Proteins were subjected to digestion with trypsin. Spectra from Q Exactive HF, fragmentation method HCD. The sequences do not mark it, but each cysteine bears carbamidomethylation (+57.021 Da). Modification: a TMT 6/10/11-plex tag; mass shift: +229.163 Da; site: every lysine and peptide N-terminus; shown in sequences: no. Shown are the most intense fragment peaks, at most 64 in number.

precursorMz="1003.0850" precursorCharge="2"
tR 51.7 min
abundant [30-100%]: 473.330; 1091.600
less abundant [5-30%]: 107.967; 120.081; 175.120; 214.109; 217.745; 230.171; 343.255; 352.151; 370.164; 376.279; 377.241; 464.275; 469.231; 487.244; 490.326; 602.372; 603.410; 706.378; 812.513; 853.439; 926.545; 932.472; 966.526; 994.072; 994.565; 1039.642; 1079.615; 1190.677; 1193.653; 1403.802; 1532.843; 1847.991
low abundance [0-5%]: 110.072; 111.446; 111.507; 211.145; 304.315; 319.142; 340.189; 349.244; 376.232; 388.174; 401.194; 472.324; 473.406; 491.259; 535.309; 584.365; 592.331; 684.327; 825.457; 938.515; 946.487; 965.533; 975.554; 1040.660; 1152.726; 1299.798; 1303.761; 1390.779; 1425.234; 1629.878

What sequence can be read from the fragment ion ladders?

For the precursor at m/z 1003.0850 in charge state 2+, the neutral mass is 2004.155 Da.

y series, read from the C-terminus, starting from water plus a proton (19.018):
y1 376.279: +357.261 = K(+229.16)
y2 473.330: +97.051 = P
y3 602.372: +129.042 = E
y5 812.513: +210.141 = a gap consistent with L/I + P
y6 926.545: +114.032 = N
y7 1039.642: +113.097 = L/I
y8 1152.726: +113.084 = L/I
y9 1299.798: +147.072 = F
Whole peptide (MH+) minus the last y ion: 705.36 = unidentified residues

b fragments, read from the N-terminus, starting with one proton (1.007):
b1 377.241: +376.234 = F with the terminal +229.16
b2 464.275: +87.034 = S
b3 535.309: +71.034 = A
b4 592.331: +57.022 = G
b5 706.378: +114.047 = N
b6 853.439: +147.061 = F
b7 966.526: +113.087 = L/I
b8 1079.615: +113.089 = L/I
b9 1193.653: +114.038 = N
b11 1403.802: +210.149 = a gap consistent with L/I + P
b12 1532.843: +129.041 = E
b13 1629.878: +97.035 = P
The last b ion falls 357.27 short of MH+ minus water, which corresponds to K(+229.16)

Result: FSAGNFLLN<210.149>EPK, incomplete where a mass is shown. Read L as L or I.

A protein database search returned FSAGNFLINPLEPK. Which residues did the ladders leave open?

PL accounts for the 210.149 gap (calc. 210.137).
The peptide's calculated mass is 2004.145 Da.

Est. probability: 99%
Peak labels: 120.081 (imm(F)); 211.145 (internal-PL); 230.171 (intact tag); 319.142 (internal-GNF); 340.189 (internal-PLE); 349.244 (a1); 376.279 (y1); 377.241 (b1); 464.275 (b2); 473.330 (y2); 535.309 (b3); 584.365 (y3-H2O); 592.331 (b4); 602.372 (y3); 706.378 (b5); 812.513 (y5); 853.439 (b6); 926.545 (y6); 966.526 (b7); 994.072 (precursor-H2O²⁺); 994.565 (precursor-NH3²⁺); 1039.642 (y7); 1079.615 (b8); 1152.726 (y8); 1193.653 (b9); 1299.798 (y9); 1403.802 (b11); 1532.843 (b12); 1629.878 (b13)